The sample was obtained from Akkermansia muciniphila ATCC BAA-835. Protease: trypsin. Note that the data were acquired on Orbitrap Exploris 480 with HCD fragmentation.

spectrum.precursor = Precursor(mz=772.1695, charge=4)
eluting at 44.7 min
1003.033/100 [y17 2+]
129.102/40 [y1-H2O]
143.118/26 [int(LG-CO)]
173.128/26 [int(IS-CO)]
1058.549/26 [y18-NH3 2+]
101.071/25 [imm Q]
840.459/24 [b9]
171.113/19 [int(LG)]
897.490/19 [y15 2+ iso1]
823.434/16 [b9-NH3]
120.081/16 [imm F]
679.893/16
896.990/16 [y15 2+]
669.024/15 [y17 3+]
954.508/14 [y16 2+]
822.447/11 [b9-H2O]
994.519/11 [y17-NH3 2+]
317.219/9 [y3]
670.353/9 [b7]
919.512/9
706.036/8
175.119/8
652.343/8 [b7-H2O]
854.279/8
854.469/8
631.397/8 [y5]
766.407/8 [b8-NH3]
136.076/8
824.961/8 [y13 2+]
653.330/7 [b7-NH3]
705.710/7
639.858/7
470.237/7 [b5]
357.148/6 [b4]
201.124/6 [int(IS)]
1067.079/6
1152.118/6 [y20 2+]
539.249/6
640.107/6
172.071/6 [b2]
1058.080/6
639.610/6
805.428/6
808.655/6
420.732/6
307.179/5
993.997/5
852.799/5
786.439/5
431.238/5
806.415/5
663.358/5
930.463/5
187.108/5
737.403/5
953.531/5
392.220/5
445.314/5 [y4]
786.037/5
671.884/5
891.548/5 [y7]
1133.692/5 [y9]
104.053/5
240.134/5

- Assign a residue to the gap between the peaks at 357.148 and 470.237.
  The gap equals 113.089 and corresponds to leucine or isoleucine (L/I), which has a residue mass of 113.084.

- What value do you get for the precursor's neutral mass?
  Neutral mass: 3084.649 Da; formula: (m/z − 1.00728) × 4.

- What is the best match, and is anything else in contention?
  NGANISLLGIQPDGSSIEWNKFIWKGLK - 99%

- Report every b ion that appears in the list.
  b2, b4, b5, b7 and b9.